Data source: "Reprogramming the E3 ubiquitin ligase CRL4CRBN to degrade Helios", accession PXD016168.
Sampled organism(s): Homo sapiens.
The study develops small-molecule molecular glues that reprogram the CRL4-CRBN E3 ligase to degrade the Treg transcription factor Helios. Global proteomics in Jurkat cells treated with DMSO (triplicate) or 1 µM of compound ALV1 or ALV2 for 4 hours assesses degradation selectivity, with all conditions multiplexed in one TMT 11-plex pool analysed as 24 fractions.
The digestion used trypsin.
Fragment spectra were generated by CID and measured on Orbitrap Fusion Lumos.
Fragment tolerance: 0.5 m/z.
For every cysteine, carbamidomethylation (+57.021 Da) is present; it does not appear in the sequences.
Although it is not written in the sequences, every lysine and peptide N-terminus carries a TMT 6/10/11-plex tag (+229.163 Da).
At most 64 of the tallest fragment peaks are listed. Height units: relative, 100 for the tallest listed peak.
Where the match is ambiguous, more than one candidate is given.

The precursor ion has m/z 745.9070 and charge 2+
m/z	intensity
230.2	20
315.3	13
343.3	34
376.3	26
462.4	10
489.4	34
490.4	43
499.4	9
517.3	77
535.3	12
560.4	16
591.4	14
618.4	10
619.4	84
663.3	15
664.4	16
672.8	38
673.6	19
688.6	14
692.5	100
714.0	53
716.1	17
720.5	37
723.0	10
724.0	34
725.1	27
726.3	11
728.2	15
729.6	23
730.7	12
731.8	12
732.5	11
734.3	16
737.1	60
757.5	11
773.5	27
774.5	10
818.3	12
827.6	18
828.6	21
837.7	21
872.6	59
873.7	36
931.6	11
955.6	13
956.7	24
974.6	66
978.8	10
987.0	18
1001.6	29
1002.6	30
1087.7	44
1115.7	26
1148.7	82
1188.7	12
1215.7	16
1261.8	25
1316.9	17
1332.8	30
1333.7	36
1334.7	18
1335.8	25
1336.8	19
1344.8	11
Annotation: y_4 (517.3) | y_7 +EPE (872.6) | y_8 +E (1001.6) | y_9 +F (1148.7) | b_1 +L (343.3) | b_2 +F (490.4) | b_3 +E (619.4) | b_6 +EPE (974.6) | b_7 +L (1087.7) | b_8 +T (1188.7) | b_9 +Q (1316.9) | y_4-H2O (499.4) | b_5-H2O (827.6) | a_1 (315.3) | a_2 (462.4) | a_3 (591.4) | a_4 (720.5) | parent-H2O^2 (737.1) | y_7 M+1 (873.7)
Candidate: LFEEPELTQR - 99%
Modifications: only the fixed ones
Elemental formula: C64[13C]4H108N15[15N]O21
Calculated mass: 1489.7979 Da
Share of listed intensity explained: 43%
From protein: BTB/POZ domain-containing protein 6 (BTBD6, Q96KE9)
Measured neutral mass: 1489.799 Da